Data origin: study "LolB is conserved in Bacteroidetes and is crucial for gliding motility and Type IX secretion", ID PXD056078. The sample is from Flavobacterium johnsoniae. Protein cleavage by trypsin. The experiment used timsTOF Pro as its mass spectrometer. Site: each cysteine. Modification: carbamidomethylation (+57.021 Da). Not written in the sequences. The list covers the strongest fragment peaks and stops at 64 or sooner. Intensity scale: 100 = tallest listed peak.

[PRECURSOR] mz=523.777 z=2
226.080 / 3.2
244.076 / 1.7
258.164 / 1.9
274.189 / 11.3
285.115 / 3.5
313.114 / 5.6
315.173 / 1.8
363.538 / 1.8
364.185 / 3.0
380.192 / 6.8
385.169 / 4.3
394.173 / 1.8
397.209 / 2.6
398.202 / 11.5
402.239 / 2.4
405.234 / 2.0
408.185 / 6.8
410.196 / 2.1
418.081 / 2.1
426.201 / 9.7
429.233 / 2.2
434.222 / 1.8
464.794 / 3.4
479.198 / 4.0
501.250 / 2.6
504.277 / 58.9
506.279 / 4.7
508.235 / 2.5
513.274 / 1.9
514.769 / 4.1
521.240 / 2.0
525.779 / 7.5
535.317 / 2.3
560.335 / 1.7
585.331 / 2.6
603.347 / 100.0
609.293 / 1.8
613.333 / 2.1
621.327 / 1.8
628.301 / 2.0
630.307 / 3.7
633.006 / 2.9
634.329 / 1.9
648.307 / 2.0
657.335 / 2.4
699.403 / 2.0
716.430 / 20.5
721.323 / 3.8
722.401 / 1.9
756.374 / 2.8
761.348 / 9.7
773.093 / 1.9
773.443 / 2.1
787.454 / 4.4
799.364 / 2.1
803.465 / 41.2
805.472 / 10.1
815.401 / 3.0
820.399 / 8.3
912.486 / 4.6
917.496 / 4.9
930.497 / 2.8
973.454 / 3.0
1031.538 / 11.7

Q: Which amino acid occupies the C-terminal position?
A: Residue: arginine (R).

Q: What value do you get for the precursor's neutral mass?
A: The value is 1045.539 Da, the product of (m/z − 1.00728) and 2.

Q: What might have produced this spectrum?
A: ENSIVTEVR - firm, 99%

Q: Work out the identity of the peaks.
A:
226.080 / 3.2 b2-H2O
244.076 / 1.7 ?
258.164 / 1.9 ?
274.189 / 11.3 y2
285.115 / 3.5 ?
313.114 / 5.6 b3-H2O
315.173 / 1.8 ?
363.538 / 1.8 ?
364.185 / 3.0 ?
380.192 / 6.8 ?
385.169 / 4.3 ?
394.173 / 1.8 ?
397.209 / 2.6 ?
398.202 / 11.5 ?
402.239 / 2.4 y7++
405.234 / 2.0 ?
408.185 / 6.8 ?
410.196 / 2.1 ?
418.081 / 2.1 ?
426.201 / 9.7 b4-H2O
429.233 / 2.2 int(VTEV)
434.222 / 1.8 ?
464.794 / 3.4 ?
479.198 / 4.0 ?
501.250 / 2.6 ?
504.277 / 58.9 y4
506.279 / 4.7 ?
508.235 / 2.5 ?
513.274 / 1.9 ?
514.769 / 4.1 prec-H2O++
521.240 / 2.0 ?
525.779 / 7.5 ?
535.317 / 2.3 ?
560.335 / 1.7 ?
585.331 / 2.6 y5-H2O
603.347 / 100.0 y5
609.293 / 1.8 ?
613.333 / 2.1 ?
621.327 / 1.8 ?
628.301 / 2.0 ?
630.307 / 3.7 ?
633.006 / 2.9 ?
634.329 / 1.9 ?
648.307 / 2.0 ?
657.335 / 2.4 ?
699.403 / 2.0 y6-NH3
716.430 / 20.5 y6
721.323 / 3.8 ?
722.401 / 1.9 ?
756.374 / 2.8 ?
761.348 / 9.7 ?
773.093 / 1.9 ?
773.443 / 2.1 ?
787.454 / 4.4 ?
799.364 / 2.1 ?
803.465 / 41.2 y7
805.472 / 10.1 ?
815.401 / 3.0 ?
820.399 / 8.3 ?
912.486 / 4.6 ?
917.496 / 4.9 y8
930.497 / 2.8 ?
973.454 / 3.0 ?
1031.538 / 11.7 ?

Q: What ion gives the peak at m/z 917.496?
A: m/z 917.496 is labelled y8, which refers to the last 8 residues (NSIVTEVR), charge 1+.

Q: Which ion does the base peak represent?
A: m/z 603.347 is identified as y5, representing the last 5 residues (VTEVR), charge 1+.

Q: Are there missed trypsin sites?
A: No missed sites.

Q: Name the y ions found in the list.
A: y2, y4, y5, y6, y7 and y8.